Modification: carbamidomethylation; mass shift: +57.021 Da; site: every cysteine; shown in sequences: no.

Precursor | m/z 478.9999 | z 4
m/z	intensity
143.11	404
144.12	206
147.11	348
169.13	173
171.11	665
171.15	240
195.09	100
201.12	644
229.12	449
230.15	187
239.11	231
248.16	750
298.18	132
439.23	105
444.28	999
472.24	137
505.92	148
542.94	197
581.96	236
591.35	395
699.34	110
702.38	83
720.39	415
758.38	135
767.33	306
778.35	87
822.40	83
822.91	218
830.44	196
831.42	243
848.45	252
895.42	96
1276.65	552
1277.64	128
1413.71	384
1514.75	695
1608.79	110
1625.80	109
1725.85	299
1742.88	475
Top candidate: AVVETHGQDKQEFPVTK, high
Modifications: none
Error: +0.8 ppm
Bond coverage: 10 of 16
Assigned peaks: 147.11 is y1, 171.11 is b2, 195.09 is internal HG, 201.12 is internal VT, 229.12 is internal VE, 230.15 is y2-H2O, 239.11 is internal TH, 248.16 is y2, 298.18 is internal PVT, 444.28 is y4, 591.35 is y5, 702.38 is y6-H2O, 720.39 is y6, 830.44 is y7-H2O, 831.42 is y7-NH3, 848.45 is y7, 1276.65 is y11, 1413.71 is y12, 1514.75 is y13, 1625.80 is y14-H2O, 1725.85 is y15-NH3, 1742.88 is y15

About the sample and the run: The origin of the sample is Sordaria macrospora. Experimental condition: strain: R19027 (wild type); genotype: wild type; genome: PRJNA391581; material: mycelium; time: 7 days; medium: BMM liquid medium; method: trypsin digestion, pH 8. The sample was digested using trypsin.